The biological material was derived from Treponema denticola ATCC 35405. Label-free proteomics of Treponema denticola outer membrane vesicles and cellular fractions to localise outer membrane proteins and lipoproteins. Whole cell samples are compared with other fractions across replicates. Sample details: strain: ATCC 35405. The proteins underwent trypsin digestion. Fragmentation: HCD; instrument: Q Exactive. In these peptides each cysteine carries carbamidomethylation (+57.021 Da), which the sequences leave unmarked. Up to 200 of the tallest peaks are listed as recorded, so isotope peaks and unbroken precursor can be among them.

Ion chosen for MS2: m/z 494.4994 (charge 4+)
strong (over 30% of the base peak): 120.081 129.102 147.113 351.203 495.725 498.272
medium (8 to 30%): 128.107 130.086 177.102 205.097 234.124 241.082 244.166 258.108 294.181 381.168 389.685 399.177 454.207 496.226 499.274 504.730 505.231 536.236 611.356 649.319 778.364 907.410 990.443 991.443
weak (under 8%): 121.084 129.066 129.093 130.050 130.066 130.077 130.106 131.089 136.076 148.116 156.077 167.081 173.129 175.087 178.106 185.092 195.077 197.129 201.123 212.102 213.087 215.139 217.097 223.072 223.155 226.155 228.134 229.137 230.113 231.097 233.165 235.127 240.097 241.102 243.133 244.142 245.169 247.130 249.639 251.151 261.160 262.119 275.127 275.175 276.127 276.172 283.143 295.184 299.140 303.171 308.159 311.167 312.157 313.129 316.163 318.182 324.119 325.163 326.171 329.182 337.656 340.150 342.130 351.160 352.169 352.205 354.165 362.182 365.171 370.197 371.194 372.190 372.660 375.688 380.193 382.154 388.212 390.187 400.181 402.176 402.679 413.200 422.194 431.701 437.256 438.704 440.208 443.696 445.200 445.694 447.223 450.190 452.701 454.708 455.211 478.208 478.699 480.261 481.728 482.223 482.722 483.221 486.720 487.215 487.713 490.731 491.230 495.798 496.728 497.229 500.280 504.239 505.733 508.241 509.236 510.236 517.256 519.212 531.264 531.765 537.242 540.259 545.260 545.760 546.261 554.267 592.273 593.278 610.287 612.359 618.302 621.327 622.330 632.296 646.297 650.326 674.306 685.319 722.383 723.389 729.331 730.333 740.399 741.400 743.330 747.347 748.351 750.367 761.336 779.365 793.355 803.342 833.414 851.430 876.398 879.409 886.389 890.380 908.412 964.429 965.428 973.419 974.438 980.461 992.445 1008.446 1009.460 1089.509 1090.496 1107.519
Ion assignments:
- y1, 147.11
- y2, 294.18
- y3, 351.20
- y4, 498.27
- y4++, 249.64
- y5, 611.36
- y6, 740.40
- b2, 262.12
- b3, 399.18
- b4, 536.24
- b5, 649.32
- b5++, 325.16
- b6, 778.36
- b6++, 389.69
- b7, 907.41
- b7++, 454.21
- b8, 1008.45
- b8++, 504.73
- b9, 1107.52
- b9++, 554.27
- y1-H2O, 129.10
- y1-NH3, 130.09
- y2-H2O, 276.17
- y4-H2O, 480.26
- y6-H2O, 722.38
- y7-NH3, 851.43
- b3-H2O, 381.17
- b3-NH3, 382.15
- b4-NH3, 519.21
- b5-NH3, 632.30
- b6-NH3, 761.34
- b7-NH3, 890.38
- b7-H2O++, 445.20
- b7-NH3++, 445.69
- b8-H2O, 990.44
- b9-H2O, 1089.51
- b9-NH3, 1090.50
- b9-H2O++, 545.26
- b11-NH3++, 674.31
- a2, 234.12
- a4, 508.24
- a5, 621.33
- a6, 750.37
- a7, 879.41
- a8, 980.46
- TV-CO internal, 173.13
- FG-CO internal, 177.10
- TV internal, 201.12
- FG internal, 205.10
- ET-H2O internal, 213.09
- LE-CO internal, 215.14
- HL-CO internal, 223.16
- VQ internal, 228.13
- QE-CO internal, 230.11
- ET internal, 231.10
- IF-CO internal, 233.17
- QE-H2O internal, 240.10
- LE internal, 243.13
- HH-CO internal, 247.13
- HL internal, 251.15
- QE internal, 258.11
- IF internal, 261.16
- HH internal, 275.13
- IFG internal, 318.18
- TVQ internal, 329.18
- HLE-H2O internal, 362.18
- QEI internal, 371.19
- HLE internal, 380.19
- HHL internal, 388.21
- FHH internal, 422.19
- EIFG internal, 447.22
- HLEE internal, 509.24
- imm F, 120.08
- imm F isotope, 121.08
- y1-NH3 isotope, 131.09
- y1 isotope, 148.12
- FG-CO internal isotope, 178.11
- VQ internal isotope, 229.14
- a2 isotope, 235.13
- QE-H2O internal isotope, 241.10
- HH internal isotope, 276.13
- y2 isotope, 295.18
- y3 isotope, 352.21
- b6++ isotope, 390.19
- b3 isotope, 400.18
- b7++ isotope, 454.71
- b7++ 2nd isotope, 455.21
- y4 isotope, 499.27
- y4 2nd isotope, 500.28
- b8++ isotope, 505.23
- b8++ 2nd isotope, 505.73
- HLEE internal isotope, 510.24
- b4 isotope, 537.24
- b9-H2O++ isotope, 545.76
- b9-H2O++ 2nd isotope, 546.26
- y5 isotope, 612.36
- a5 isotope, 622.33
- b5 isotope, 650.33
- y6-H2O isotope, 723.39
- y6 isotope, 741.40
- b6 isotope, 779.37
- b7 isotope, 908.41
- b8-H2O isotope, 991.44
- b8-H2O 2nd isotope, 992.45
Candidate: NFHHLEETVQEIFGFK [confident]
Chemical formula: C92H131N23O26 | Precursor error: +2.5 ppm | Backbone bonds with an ion: 14 of 15 | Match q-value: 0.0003 | Protein match: Tyrosine phenol-lyase (tpl, Q73NN4) | Species: Treponema denticola | Precursor neutral mass: 1973.968 Da